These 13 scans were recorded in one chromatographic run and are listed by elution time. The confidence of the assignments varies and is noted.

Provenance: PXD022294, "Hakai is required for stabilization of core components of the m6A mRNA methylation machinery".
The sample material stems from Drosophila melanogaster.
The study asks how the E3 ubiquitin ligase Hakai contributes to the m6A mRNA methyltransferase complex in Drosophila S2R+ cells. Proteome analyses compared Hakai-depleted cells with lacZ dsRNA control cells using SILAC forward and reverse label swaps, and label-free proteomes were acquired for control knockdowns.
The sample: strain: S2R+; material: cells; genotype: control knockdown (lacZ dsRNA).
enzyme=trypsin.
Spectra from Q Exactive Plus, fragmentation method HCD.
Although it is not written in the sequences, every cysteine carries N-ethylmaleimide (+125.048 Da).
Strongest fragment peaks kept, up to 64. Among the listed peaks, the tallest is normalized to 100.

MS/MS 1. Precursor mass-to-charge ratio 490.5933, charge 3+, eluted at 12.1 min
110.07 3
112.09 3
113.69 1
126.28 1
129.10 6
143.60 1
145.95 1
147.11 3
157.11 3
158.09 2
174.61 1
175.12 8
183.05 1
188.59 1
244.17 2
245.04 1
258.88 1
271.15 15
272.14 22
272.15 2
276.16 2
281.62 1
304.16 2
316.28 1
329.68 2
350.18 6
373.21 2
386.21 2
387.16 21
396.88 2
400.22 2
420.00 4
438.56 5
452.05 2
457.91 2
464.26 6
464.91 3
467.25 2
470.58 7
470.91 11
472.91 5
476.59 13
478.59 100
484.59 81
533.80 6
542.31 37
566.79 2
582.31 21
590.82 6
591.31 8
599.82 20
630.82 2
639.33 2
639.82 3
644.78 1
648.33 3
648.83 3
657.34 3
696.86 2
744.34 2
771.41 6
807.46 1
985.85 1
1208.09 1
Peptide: RDDRRPVGGSAGAR
ID confidence: fairly confident
Mass error: -1.8 ppm
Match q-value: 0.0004
Precursor neutral mass: 1468.758 Da
Stretches of unproven order: P6-A13
Annotated peaks: 112.09: imm R-NH3, 157.11: y1-H2O, 158.09: y1-NH3, 175.12: y1, 272.14: b2, 350.18: b5++, 386.21: y9++, 387.16: b3, 400.22: y12+++, 438.56: y13+++, 464.26: y10++, 484.59: precursor-H2O+++, 533.80: y11-NH3++, 542.31: y11++, 590.82: y12-H2O++, 591.31: y12-NH3++, 599.82: y12++, 639.33: b13-H2O++, 639.82: b13-NH3++, 648.33: b13++, 648.83: b13++ isotope, 657.34: y13++, 771.41: y9

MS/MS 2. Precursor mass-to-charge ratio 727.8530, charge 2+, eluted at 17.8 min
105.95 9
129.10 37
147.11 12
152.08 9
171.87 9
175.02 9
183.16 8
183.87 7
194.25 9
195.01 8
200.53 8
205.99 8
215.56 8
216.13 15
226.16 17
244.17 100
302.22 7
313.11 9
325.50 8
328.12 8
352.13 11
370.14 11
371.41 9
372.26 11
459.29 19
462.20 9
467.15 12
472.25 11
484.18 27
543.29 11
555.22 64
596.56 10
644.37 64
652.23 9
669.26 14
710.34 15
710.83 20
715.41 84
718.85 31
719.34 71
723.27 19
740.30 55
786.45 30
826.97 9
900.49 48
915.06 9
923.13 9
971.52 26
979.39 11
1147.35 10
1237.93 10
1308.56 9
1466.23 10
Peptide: [-17.0265]-QNSGNANAAGGASKPK
ID confidence: confident
Mass error: +0.3 ppm
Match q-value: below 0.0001
Precursor neutral mass: 1453.691 Da
Stretches of unproven order: Q1-S3, G10-A12
Annotated peaks: 129.10: y1-H2O, 147.11: y1, 216.13: internal SK, 226.16: y2-H2O, 244.17: y2, 313.11: b3, 352.13: b4-H2O, 370.14: b4, 372.26: y3, 459.29: y4, 467.15: b5-NH3, 484.18: b5, 543.29: y12++, 555.22: b6, 644.37: y7, 652.23: b7-NH3, 669.26: b7, 715.41: y8, 718.85: precursor-H2O++, 719.34: precursor-NH3++, 723.27: b8-NH3, 740.30: b8, 786.45: y9, 900.49: y10, 971.52: y11, 979.39: b12-NH3

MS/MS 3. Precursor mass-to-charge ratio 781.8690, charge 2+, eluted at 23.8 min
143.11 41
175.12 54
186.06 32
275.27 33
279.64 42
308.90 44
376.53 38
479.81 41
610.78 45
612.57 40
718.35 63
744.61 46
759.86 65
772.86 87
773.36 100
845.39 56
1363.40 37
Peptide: TLEKEEDEERER
ID confidence: tentative
Precursor neutral mass: 1561.723 Da
Annotated peaks: 175.12: y1, 718.35: y5, 772.86: precursor-H2O++, 773.36: precursor-NH3++, 845.39: b7

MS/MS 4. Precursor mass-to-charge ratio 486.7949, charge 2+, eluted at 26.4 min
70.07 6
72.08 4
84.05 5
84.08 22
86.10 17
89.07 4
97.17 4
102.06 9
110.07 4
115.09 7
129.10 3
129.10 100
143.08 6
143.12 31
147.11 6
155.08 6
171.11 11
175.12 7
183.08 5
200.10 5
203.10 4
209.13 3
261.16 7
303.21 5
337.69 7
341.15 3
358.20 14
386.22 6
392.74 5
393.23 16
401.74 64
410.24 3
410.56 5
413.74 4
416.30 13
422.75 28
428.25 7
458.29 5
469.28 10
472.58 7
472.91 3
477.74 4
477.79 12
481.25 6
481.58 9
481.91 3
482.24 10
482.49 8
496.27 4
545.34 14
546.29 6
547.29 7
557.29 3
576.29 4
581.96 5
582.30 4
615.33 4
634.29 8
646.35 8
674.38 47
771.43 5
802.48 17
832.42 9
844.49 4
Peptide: GLKEEIRK
ID confidence: confident
Mass error: -1.2 ppm
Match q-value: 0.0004
Precursor neutral mass: 971.575 Da
Stretches of unproven order: none
Annotated peaks: 84.05: imm E-H2O, 84.08: imm K-NH3, 86.10: imm L/I, 102.06: imm E, 129.10: y1-H2O, 143.12: a2, 147.11: y1, 171.11: b2, 303.21: y2, 337.69: y5++, 392.74: y6-H2O++, 393.23: y6-NH3++, 401.74: y6++, 410.24: b4-H2O, 413.74: b7++, 416.30: y3, 428.25: b4, 458.29: y7++, 477.79: precursor-H2O++, 545.34: y4, 557.29: b5, 674.38: y5, 802.48: y6
Another precursor seems to contribute: AAGEVTEAAR (2+), giving 143.08: b2, 175.12: y1, 200.10: b3, 547.29: y5, 646.35: y6, 832.42: y8

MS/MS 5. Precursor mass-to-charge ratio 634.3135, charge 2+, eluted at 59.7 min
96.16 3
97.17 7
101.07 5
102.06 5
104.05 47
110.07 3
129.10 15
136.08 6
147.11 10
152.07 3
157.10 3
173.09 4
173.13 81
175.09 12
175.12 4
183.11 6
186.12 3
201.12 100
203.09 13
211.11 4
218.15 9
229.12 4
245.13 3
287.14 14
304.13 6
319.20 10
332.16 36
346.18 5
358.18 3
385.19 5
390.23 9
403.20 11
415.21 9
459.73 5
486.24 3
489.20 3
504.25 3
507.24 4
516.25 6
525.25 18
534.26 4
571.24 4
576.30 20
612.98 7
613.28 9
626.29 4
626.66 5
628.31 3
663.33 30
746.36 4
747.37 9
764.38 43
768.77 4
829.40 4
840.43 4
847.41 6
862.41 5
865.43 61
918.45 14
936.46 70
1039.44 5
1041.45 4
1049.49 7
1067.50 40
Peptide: SLMATTSGEATAK
ID confidence: confident
Mass error: -0.1 ppm
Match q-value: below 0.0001
Precursor neutral mass: 1266.612 Da
Stretches of unproven order: S1-L2, G8-E9
Annotated peaks: 102.06: imm E, 104.05: imm M, 129.10: y1-H2O, 147.11: y1, 173.09: internal AT, 173.13: a2, 175.09: internal MA-CO, 183.11: b2-H2O, 201.12: b2, 203.09: internal MA, 218.15: y2, 245.13: internal LM, 304.13: internal MAT, 319.20: y3, 332.16: b3, 385.19: b4-H2O, 390.23: y4, 403.20: b4, 459.73: y10-H2O++, 486.24: b5-H2O, 504.25: b5, 525.25: y11-H2O++, 534.26: y11++, 576.30: y6, 663.33: y7, 746.36: y8-H2O, 764.38: y8, 847.41: y9-H2O, 865.43: y9, 918.45: y10-H2O, 936.46: y10, 1049.49: y11-H2O, 1067.50: y11

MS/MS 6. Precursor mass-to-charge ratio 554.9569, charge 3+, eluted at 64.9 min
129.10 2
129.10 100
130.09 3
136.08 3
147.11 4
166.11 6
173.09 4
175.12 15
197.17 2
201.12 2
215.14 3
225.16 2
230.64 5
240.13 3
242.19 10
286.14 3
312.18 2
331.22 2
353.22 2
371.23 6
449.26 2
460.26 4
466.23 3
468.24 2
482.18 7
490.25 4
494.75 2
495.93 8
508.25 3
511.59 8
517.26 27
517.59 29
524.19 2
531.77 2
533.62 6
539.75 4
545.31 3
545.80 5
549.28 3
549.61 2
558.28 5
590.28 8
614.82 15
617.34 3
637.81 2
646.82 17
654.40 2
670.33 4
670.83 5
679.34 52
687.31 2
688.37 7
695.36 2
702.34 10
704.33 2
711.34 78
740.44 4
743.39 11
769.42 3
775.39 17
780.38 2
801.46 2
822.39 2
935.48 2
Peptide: IKELTM[+15.9949]NIEDERR
ID confidence: fairly confident
Mass error: +4.9 ppm
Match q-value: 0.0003
Precursor neutral mass: 1661.849 Da
Stretches of unproven order: N7-I8, E9-D10
Annotated peaks: 166.11: y2++, 175.12: y1, 225.16: b2-NH3, 230.64: y3++, 242.19: b2, 331.22: y2, 353.22: b3-H2O, 371.23: b3, 460.26: y3, 466.23: y7++, 517.26: y12+++, 517.59: y12+++ isotope, 533.62: precursor-CH4SO+++, 539.75: y8++, 549.28: precursor-NH3+++, 558.28: y9-CH4SO++, 590.28: y9++, 614.82: y10-CH4SO++, 637.81: y10-H2O++, 646.82: y10++, 679.34: y11-CH4SO++, 687.31: y5-NH3, 702.34: y11-H2O++, 704.33: y5, 711.34: y11++, 743.39: y12-CH4SO++, 775.39: y12++

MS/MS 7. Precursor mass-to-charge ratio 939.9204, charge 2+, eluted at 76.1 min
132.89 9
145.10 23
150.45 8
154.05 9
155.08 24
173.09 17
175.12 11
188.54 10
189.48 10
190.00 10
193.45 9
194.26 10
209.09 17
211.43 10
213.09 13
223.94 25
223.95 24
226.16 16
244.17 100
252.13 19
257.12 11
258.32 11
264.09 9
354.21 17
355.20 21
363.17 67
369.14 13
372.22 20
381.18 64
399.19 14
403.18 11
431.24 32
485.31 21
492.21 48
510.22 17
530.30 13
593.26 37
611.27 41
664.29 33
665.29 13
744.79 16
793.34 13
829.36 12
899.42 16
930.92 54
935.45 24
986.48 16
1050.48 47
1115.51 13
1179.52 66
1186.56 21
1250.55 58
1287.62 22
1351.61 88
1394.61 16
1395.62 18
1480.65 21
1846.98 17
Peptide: EPATETAEDTSM[+15.9949]DIQPK
ID confidence: confident
Mass error: +3.3 ppm
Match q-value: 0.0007
Precursor neutral mass: 1877.826 Da
Stretches of unproven order: E1-T4, T10-D13, P16-K17
Annotated peaks: 145.10: internal AT-CO, 155.08: internal AT-H2O, 173.09: internal AT, 209.09: b2-H2O, 226.16: y2-H2O, 244.17: y2, 354.21: y3-H2O, 355.20: y3-NH3, 372.22: y3, 381.18: b4-H2O, 399.19: b4, 403.18: internal ATET, 485.31: y4, 510.22: b5-H2O, 611.27: b6-H2O, 829.36: b8, 930.92: precursor-H2O++, 935.45: y8, 986.48: y9-CH4SO, 1050.48: y9, 1115.51: y10-CH4SO, 1179.52: y10, 1186.56: y11-CH4SO, 1250.55: y11, 1351.61: y12, 1480.65: y13

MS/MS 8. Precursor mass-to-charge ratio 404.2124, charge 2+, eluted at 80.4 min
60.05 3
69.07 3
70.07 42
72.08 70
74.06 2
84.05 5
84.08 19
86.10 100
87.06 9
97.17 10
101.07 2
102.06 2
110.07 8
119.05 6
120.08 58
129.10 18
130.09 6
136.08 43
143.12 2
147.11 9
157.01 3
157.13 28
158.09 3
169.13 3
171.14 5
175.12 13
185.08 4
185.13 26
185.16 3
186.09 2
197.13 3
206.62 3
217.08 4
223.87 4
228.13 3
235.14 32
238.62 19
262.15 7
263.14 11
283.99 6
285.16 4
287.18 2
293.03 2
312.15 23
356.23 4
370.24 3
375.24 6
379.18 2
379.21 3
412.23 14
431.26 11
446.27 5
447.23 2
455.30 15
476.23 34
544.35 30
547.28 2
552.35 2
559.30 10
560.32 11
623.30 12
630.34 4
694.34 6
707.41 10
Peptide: LAFPM[+15.9949]GR
ID confidence: confident
Mass error: -0.8 ppm
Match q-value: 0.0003
Precursor neutral mass: 806.410 Da
Stretches of unproven order: M5-G6
Annotated peaks: 70.07: imm P, 86.10: imm L/I, 120.08: imm F, 157.13: a2, 158.09: y1-NH3, 175.12: y1, 185.13: b2, 206.62: y4-CH4SO++, 238.62: y4++, 312.15: y5++, 379.18: y3, 412.23: y4-CH4SO, 476.23: y4, 559.30: y5-CH4SO, 623.30: y5, 630.34: y6-CH4SO, 694.34: y6

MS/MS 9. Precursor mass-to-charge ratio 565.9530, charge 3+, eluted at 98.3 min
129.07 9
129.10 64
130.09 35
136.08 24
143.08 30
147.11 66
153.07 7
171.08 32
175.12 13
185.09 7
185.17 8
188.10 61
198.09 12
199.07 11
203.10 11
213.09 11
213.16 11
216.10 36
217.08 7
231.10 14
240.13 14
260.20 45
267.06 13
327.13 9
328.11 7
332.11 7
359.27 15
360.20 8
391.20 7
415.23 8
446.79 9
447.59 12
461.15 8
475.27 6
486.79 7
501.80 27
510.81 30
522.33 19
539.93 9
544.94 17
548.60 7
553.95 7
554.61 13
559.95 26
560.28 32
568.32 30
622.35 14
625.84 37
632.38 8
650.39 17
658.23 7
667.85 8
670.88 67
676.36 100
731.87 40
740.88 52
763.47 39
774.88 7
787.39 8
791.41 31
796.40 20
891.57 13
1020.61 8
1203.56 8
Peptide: NTETDDEKLQYVIK
ID confidence: confident
Mass error: +0.5 ppm
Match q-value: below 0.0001
Precursor neutral mass: 1694.837 Da
Stretches of unproven order: none
Annotated peaks: 129.10: y1-H2O, 130.09: y1-NH3, 136.08: imm Y, 147.11: y1, 185.17: internal VI-CO, 188.10: a2, 198.09: b2-H2O, 199.07: b2-NH3, 203.10: internal TE-CO, 213.09: internal TE-H2O, 213.16: internal VI, 216.10: b2, 217.08: internal TD, 231.10: internal TE, 260.20: y2, 327.13: b3-H2O, 328.11: b3-NH3, 332.11: internal TDD, 359.27: y3, 391.20: internal QYV, 461.15: internal ETDD, 501.80: y8-H2O++, 510.81: y8++, 522.33: y4, 559.95: precursor-H2O+++, 560.28: precursor-NH3+++, 568.32: y9++, 625.84: y10++, 650.39: y5, 658.23: b6-H2O, 667.85: y11-NH3++, 676.36: y11++, 731.87: y12-H2O++, 740.88: y12++, 763.47: y6, 791.41: y13++, 891.57: y7, 1020.61: y8

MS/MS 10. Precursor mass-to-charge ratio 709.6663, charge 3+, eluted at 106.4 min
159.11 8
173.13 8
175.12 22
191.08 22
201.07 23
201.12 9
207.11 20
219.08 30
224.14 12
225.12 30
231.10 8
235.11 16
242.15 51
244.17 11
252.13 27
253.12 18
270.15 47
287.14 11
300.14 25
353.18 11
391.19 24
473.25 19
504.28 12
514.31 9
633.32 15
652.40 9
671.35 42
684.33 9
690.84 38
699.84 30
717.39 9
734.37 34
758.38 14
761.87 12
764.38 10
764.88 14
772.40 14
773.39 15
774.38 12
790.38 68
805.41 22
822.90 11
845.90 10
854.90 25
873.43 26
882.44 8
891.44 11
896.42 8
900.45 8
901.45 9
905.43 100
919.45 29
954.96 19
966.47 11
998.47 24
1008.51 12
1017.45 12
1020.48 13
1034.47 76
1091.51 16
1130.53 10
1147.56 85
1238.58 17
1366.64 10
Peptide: MSVTEGGVQFAETM[+15.9949]EGGRPK
ID confidence: confident
Mass error: -0.1 ppm
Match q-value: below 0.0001
Precursor neutral mass: 2125.977 Da
Stretches of unproven order: E5-G6, G7-V8, M14-E15, G16-R18, P19-K20
Annotated peaks: 191.08: a2, 201.07: b2-H2O, 219.08: b2, 244.17: y2, 300.14: b3-H2O, 514.31: y5, 761.87: y14++, 790.38: y7, 822.90: y16-CH4SO++, 845.90: y16-H2O++, 854.90: y16++, 873.43: y8-H2O, 891.44: y8, 896.42: y17-H2O++, 905.43: y17++, 954.96: y18++, 966.47: y19-CH4SO++, 998.47: y19++, 1020.48: y9, 1091.51: y10, 1238.58: y11, 1366.64: y12

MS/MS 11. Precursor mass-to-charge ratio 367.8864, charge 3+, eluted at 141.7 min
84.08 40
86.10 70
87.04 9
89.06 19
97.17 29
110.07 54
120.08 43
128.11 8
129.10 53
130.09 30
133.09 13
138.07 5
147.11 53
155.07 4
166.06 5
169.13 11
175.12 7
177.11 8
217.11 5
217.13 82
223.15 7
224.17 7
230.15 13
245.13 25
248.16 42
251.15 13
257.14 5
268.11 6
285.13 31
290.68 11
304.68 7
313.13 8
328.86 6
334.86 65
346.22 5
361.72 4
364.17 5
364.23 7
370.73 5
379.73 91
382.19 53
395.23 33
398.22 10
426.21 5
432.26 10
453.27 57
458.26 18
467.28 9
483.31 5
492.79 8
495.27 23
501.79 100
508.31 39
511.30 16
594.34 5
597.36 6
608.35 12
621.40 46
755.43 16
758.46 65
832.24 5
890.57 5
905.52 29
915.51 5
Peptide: VPFHILFTK
ID confidence: confident
Mass error: -0.8 ppm
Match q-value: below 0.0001
Precursor neutral mass: 1100.637 Da
Stretches of unproven order: none
Annotated peaks: 84.08: imm K-NH3, 86.10: imm L/I, 110.07: imm H, 120.08: imm F, 129.10: y1-H2O, 130.09: y1-NH3, 147.11: y1, 169.13: a2, 217.13: internal PF-CO, 223.15: internal HI-CO, 230.15: y2-H2O, 245.13: internal PF, 248.16: y2, 251.15: internal HI, 257.14: internal FH-CO, 285.13: internal FH, 334.86: y8+++, 364.23: internal HIL, 370.73: y6-H2O++, 379.73: y6++, 382.19: internal PFH, 395.23: y3, 398.22: internal FHI, 453.27: y7++, 492.79: y8-H2O++, 495.27: internal PFHI, 501.79: y8++, 508.31: y4, 511.30: internal FHIL, 594.34: b5, 608.35: internal PFHIL, 621.40: y5, 755.43: internal PFHILF, 758.46: y6, 905.52: y7

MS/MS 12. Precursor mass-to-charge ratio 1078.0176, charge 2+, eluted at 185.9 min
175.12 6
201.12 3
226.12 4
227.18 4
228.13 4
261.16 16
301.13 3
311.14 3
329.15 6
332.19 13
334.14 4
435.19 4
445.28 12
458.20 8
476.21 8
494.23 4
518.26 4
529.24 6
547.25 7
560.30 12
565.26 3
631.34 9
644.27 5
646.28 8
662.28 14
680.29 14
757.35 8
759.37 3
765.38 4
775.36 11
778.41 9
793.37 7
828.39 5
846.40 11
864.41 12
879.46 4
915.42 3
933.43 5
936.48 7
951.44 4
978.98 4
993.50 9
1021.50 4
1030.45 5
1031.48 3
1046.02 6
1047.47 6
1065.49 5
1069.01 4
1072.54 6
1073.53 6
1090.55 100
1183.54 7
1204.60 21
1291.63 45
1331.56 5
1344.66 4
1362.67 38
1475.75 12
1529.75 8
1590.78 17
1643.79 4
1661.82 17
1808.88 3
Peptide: TGSTFADLASNPGGTFADLANK
ID confidence: confident
Mass error: -1.1 ppm
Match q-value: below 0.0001
Precursor neutral mass: 2154.021 Da
Stretches of unproven order: T1-T4, N21-K22
Annotated peaks: 261.16: y2, 329.15: b4-H2O, 332.19: y3, 334.14: internal FAD, 435.19: internal TFAD, 445.28: y4, 476.21: b5-H2O, 494.23: b5, 547.25: b6-H2O, 560.30: y5, 565.26: b6, 631.34: y6, 662.28: b7-H2O, 680.29: b7, 765.38: a8, 775.36: b8-H2O, 778.41: y7, 793.37: b8, 846.40: b9-H2O, 864.41: b9, 879.46: y8, 933.43: b10-H2O, 936.48: y9, 951.44: b10, 993.50: y10, 1047.47: b11-H2O, 1065.49: b11, 1069.01: precursor-H2O++, 1072.54: y11-H2O, 1073.53: y11-NH3, 1090.55: y11, 1204.60: y12, 1291.63: y13, 1344.66: y14-H2O, 1362.67: y14, 1475.75: y15, 1590.78: y16, 1643.79: y17-H2O, 1661.82: y17, 1808.88: y18

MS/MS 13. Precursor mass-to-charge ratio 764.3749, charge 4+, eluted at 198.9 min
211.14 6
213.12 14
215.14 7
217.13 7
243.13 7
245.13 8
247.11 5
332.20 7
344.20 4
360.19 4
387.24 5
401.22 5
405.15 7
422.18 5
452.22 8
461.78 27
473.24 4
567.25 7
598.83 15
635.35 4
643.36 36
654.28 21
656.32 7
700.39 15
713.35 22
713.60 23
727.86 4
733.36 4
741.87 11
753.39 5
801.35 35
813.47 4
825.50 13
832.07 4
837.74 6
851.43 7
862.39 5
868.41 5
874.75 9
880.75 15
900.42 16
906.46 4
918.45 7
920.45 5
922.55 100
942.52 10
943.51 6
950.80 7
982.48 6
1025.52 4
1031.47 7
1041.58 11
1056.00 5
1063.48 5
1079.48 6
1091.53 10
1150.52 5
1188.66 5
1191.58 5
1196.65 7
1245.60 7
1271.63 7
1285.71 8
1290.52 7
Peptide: FGPIEESLAFDLKAEKESYVFSDYNR
ID confidence: confident
Mass error: +1.5 ppm
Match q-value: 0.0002
Precursor neutral mass: 3053.470 Da
Stretches of unproven order: F1-G2, S7-A9, D11-E17, Y24-R26
Annotated peaks: 332.20: internal LAF, 452.22: y3, 567.25: y4, 654.28: y5, 713.35: y24++++, 713.60: y24++++ isotope, 801.35: y6, 837.74: y21+++, 880.75: y22+++, 900.42: y7, 918.45: y23+++, 950.80: y24+++, 982.48: y16++, 1056.00: y17++, 1063.48: y8, 1091.53: b10, 1150.52: y9, 1191.58: y20++